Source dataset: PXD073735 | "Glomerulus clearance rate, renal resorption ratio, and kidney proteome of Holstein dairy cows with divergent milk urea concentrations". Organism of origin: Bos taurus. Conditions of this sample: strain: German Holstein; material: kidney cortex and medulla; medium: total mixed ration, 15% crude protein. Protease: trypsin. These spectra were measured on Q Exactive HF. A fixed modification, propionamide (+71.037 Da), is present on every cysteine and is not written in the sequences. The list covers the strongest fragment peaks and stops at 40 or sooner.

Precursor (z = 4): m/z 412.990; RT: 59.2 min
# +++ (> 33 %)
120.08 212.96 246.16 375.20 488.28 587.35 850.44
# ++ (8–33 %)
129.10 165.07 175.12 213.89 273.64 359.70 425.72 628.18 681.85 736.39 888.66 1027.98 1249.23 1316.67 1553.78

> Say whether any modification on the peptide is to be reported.
No, there is none to report.

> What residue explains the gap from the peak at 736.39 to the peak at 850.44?
A difference of 114.05 is observed; it matches asparagine (N), residue mass 114.04.

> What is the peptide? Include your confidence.
LLHDSGLNVIVLEAR (confidence 0.99)

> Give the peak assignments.
y1: 175.12
y2: 246.16
b7-H2O(2+): 359.70
y3: 375.20
b8(2+): 425.72
y4: 488.28
y5: 587.35
b7: 736.39
b8: 850.44

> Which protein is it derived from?
Amine oxidase [flavin-containing] B (MAOB, P56560), residues 22 to 36.

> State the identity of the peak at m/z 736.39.
Ion b7 is the peak at m/z 736.39: the first 7 residues (LLHDSGL), charge 1+.